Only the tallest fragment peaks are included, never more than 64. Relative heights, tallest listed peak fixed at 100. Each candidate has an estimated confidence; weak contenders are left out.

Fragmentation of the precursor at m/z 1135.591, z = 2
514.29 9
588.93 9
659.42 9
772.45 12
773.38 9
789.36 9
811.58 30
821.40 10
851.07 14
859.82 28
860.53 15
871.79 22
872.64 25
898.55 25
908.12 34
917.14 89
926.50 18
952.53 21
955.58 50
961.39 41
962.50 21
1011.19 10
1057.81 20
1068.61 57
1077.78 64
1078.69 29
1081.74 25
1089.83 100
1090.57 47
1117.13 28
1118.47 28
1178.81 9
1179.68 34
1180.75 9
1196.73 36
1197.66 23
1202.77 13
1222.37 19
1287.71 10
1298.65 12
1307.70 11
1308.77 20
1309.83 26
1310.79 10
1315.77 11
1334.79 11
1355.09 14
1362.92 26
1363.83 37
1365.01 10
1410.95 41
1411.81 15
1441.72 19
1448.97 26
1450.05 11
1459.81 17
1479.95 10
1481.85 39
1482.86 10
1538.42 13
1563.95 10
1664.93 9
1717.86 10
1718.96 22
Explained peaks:
  514.29 y5
  659.42 b6-NH3
  772.45 b7-NH3
  811.58 y8
  860.53 b8
  898.55 y9
  955.58 y10
  1068.61 y11
  1179.68 y12-NH3
  1180.75 y12-NH3 isotope
  1196.73 y12
  1197.66 y12 isotope
  1202.77 b11
  1309.83 y13
  1310.79 y13 isotope
  1315.77 b12
  1410.95 y14
  1411.81 y14 isotope
  1459.81 b14
  1481.85 y15
  1482.86 y15 isotope
Ranked matches: {"ISFVDNIATLQLGSPEASQSGK[Label:13C(6)15N(2)]": "99%"}
Formula: C92[13C]6H160N24[15N]2O35
Cleavages seen: 9 of 21
Protein match: Titin (Ttn, A2ASS6)
Position in protein: 7488-7509
Protein's organism: Mus musculus
Precursor neutral mass: 2269.167 Da
Order not shown by the fragments: I1-I7, P15-A17, S18-K22

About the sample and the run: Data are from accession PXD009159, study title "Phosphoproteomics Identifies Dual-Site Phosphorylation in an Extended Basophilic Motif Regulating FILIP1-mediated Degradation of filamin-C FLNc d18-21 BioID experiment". The origin of the sample is Mus musculus. The sample: strain: C2; material: myotubes; treatment: electrical pulse stimulation 4 h; time: differentiation day 4; extract: streptavidin pull-down of biotinylated proteins; mixed conditions: BirA* control, BirA*-FLNc d18-21 with biotin, BirA*-FLNc d18-21 without biotin. The digesting enzyme was trypsin. These spectra were measured on LTQ Orbitrap Elite. Fragment tolerance: 0.5 m/z.